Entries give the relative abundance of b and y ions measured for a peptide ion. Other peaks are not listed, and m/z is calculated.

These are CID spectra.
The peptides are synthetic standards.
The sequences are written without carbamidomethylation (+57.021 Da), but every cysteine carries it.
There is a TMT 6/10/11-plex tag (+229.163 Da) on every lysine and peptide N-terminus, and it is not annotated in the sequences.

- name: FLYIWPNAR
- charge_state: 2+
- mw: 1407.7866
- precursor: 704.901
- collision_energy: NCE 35
MZ  RA  ion
229.130  3  y(4)²⁺
246.156  2  y(2)
360.199  1  y(3)
377.239  64  b(1)
378.711  7  y(6)²⁺
457.252  40  y(4)
490.323  58  b(2)
643.331  56  y(5)
653.386  81  b(3)
756.415  50  y(6)
766.470  100  b(4)
919.478  83  y(7)
952.549  79  b(5)
1032.562  74  y(8)
1049.602  1  b(6)
1163.645  6  b(7)
1234.682  13  b(8)

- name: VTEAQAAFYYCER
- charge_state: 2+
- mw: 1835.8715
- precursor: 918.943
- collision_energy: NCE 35
MZ  RA  ion
304.162  1  y(2)
329.239  30  b(1)
430.286  21  b(2)
464.192  7  y(3)
559.329  59  b(3)
627.255  20  y(4)
630.366  33  b(4)
704.304  3  y(11)²⁺
758.425  58  b(5)
790.319  33  y(5)
829.462  49  b(6)
900.499  60  b(7)
937.387  34  y(6)
1008.424  49  y(7)
1047.567  51  b(8)
1079.462  50  y(8)
1207.520  41  y(9)
1210.631  34  b(9)
1278.557  75  y(10)
1373.694  17  b(10)
1407.600  29  y(11)
1508.647  100  y(12)
1533.724  5  b(11)
1662.767  25  b(12)

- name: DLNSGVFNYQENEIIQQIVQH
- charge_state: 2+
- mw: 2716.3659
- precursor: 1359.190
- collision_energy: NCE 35
MZ  RA  ion
383.204  3  y(3)
458.281  7  b(2)
496.288  11  y(4)
572.324  25  b(3)
611.333  2  y(10)²⁺
624.346  8  y(5)
659.356  18  b(4)
675.854  2  y(11)²⁺
716.378  38  b(5)
752.405  11  y(6)
815.446  100  b(6)
821.415  2  y(13)²⁺
865.489  30  y(7)
878.437  2  y(14)²⁺
951.971  3  y(15)²⁺
962.514  73  b(7)
978.573  16  y(8)
1030.016  2  y(17)²⁺
1076.557  79  b(8)
1107.616  10  y(9)
1187.095  3  y(20)²⁺
1221.659  32  y(10)
1239.621  90  b(9)
1367.679  30  b(10)
1478.760  13  y(12)
1496.722  60  b(11)
1610.765  32  b(12)
1641.823  26  y(13)
1739.807  63  b(13)
1755.866  23  y(14)
1852.891  99  b(14)
1902.934  29  y(15)
1965.976  97  b(15)

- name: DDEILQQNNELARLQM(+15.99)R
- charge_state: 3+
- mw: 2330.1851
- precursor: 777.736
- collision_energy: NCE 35
MZ  RA  ion
460.224  50  b(2)
702.351  100  b(4)
815.435  50  b(5)
936.491  100  y(15)²⁺

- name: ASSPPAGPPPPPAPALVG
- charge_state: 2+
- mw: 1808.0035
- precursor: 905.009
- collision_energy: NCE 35
MZ  RA  ion
388.239  2  b(2)
456.282  10  y(5)
475.271  9  b(3)
721.424  3  y(8)
740.414  10  b(6)
797.435  31  b(7)
818.477  100  y(9)
894.488  3  b(8)
915.530  4  y(10)
991.541  4  b(9)
1012.583  20  y(11)
1069.604  6  y(12)
1088.594  3  b(10)
1185.646  1  b(11)
1334.747  7  y(15)
1353.736  34  b(13)

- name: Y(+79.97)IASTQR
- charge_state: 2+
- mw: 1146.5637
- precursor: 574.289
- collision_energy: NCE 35
MZ  RA  ion
175.119  46  y(1)
246.132  11  y(4)²⁺
281.651  4  y(5)²⁺
303.178  25  y(2)
338.193  3  y(6)²⁺
404.225  46  y(3)
473.200  100  b(1)
491.257  34  y(4)
562.294  93  y(5)
586.284  31  b(2)
657.321  90  b(3)
675.378  56  y(6)
744.353  26  b(4)
845.401  14  b(5)
973.459  59  b(6)

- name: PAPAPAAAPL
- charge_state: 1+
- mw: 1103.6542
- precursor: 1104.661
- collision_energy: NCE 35
MZ  RA  ion
398.260  11  b(2)
495.313  2  b(3)
539.319  3  y(6)
566.350  23  b(4)
707.409  7  y(8)
734.440  15  b(6)
805.477  42  b(7)
876.514  100  b(8)
973.567  4  b(9)

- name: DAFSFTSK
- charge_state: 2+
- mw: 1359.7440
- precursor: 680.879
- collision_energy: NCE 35
MZ  RA  ion
345.197  70  b(1)
376.276  25  y(1)
416.234  51  b(2)
463.308  38  y(2)
508.784  3  y(7)²⁺
563.303  65  b(3)
564.355  67  y(3)
650.335  50  b(4)
711.424  44  y(4)
797.403  28  b(5)
798.456  100  y(5)
898.451  24  b(6)
945.524  59  y(6)
985.483  12  b(7)
1016.561  63  y(7)

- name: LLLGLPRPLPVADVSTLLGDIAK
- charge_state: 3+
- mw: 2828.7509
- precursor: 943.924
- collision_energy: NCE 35
MZ  RA  ion
343.254  6  b(1)
376.276  20  y(1)
423.268  1  y(6)²⁺
447.313  31  y(2)
456.338  9  b(2)
560.397  49  y(3)
569.422  15  b(3)
601.913  1  b(9)²⁺
626.444  10  b(4)
650.439  1  b(10)²⁺
675.424  21  y(4)
699.974  9  b(11)²⁺
732.445  100  y(5)
735.492  7  b(12)²⁺
739.528  11  b(5)
793.006  72  b(13)²⁺
814.477  2  y(14)²⁺
842.540  29  b(14)²⁺
845.529  51  y(6)
871.019  2  y(15)²⁺
886.056  29  b(15)²⁺
919.545  3  y(16)²⁺
936.580  3  b(16)²⁺
958.613  9  y(7)
992.682  54  b(7)
997.596  2  y(17)²⁺
1046.122  15  y(18)²⁺
1049.664  76  b(18)²⁺
1059.661  8  y(8)
1078.174  39  b(19)²⁺
1102.664  5  y(19)²⁺
1131.175  27  y(20)²⁺
1135.688  61  b(20)²⁺
1146.693  14  y(9)
1187.717  26  y(21)²⁺
1192.230  56  b(21)²⁺
1202.819  4  b(9)
1227.749  45  b(22)²⁺
1244.259  10  y(22)²⁺
1245.762  31  y(10)
1360.788  3  y(11)
1398.940  2  b(11)
1431.826  3  y(12)
1469.977  1  b(12)
1585.004  4  b(13)
1627.947  1  y(14)
1684.072  3  b(14)
1771.104  2  b(15)
1838.084  2  y(16)
1872.152  2  b(16)
1985.236  1  b(17)

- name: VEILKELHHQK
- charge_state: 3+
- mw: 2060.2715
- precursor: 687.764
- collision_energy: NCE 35
MZ  RA  ion
321.200  16  y(3)²⁺
329.239  12  b(1)
376.276  36  y(1)
389.730  4  y(4)²⁺
446.272  12  y(5)²⁺
458.281  20  b(2)
504.334  52  y(2)
521.357  12  b(5)²⁺
571.365  8  b(3)
585.879  80  b(6)²⁺
641.393  84  y(3)
642.421  100  b(7)²⁺
710.950  96  b(8)²⁺
745.964  8  y(8)²⁺
778.452  36  y(4)
779.479  48  b(9)²⁺
802.506  20  y(9)²⁺
843.509  28  b(10)²⁺
867.027  28  y(10)²⁺
891.536  16  y(5)
1041.707  4  b(5)
1170.750  12  b(6)
1283.834  12  b(7)
1420.893  8  b(8)

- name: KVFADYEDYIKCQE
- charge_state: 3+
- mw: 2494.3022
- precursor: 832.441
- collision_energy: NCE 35
MZ  RA  ion
294.218  2  b(1)²⁺
343.752  5  b(2)²⁺
417.286  10  b(3)²⁺
436.150  4  y(3)
452.805  7  b(4)²⁺
453.749  2  y(5)²⁺
510.318  96  b(5)²⁺
535.281  2  y(6)²⁺
587.428  4  b(1)
591.850  12  b(6)²⁺
592.795  5  y(7)²⁺
656.371  20  b(7)²⁺
657.316  13  y(8)²⁺
686.497  4  b(2)
713.885  100  b(8)²⁺
793.408  54  y(4)
795.416  63  b(9)²⁺
796.361  7  y(10)²⁺
851.958  22  b(10)²⁺
904.602  3  b(4)
905.414  3  y(12)²⁺
906.492  23  y(5)
1019.629  9  b(5)
1030.587  50  b(11)²⁺
1069.555  28  y(6)
1110.603  9  b(12)²⁺
1182.692  2  b(6)
1184.582  15  y(7)
1311.735  4  b(7)
1313.625  6  y(8)
1426.762  5  b(8)
1476.688  18  y(9)
1589.825  2  b(9)
1591.715  2  y(10)
1662.752  2  y(11)
1702.909  2  b(10)

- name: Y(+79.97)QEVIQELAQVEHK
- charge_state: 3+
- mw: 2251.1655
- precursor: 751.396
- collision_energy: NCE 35
MZ  RA  ion
257.171  10  y(2)²⁺
371.226  18  y(4)²⁺
376.276  100  y(1)
435.256  7  y(5)²⁺
470.774  9  y(6)²⁺
473.200  23  b(1)
513.335  59  y(2)
527.316  11  y(7)²⁺
591.838  14  y(8)²⁺
601.258  22  b(2)
642.377  58  y(3)
712.409  31  y(10)²⁺
730.301  56  b(3)
741.446  29  y(4)
761.943  4  y(11)²⁺
826.464  6  y(12)²⁺
829.369  64  b(4)
869.504  21  y(5)
890.494  11  y(13)²⁺
938.956  10  b(13)²⁺
940.541  37  y(6)
942.453  70  b(5)
1053.625  16  y(7)
1070.512  18  b(6)
1182.668  36  y(8)
1199.555  17  b(7)
1310.727  2  y(9)
1312.639  11  b(8)
1383.676  10  b(9)
1511.734  2  b(10)
1610.803  3  b(11)
1739.845  3  b(12)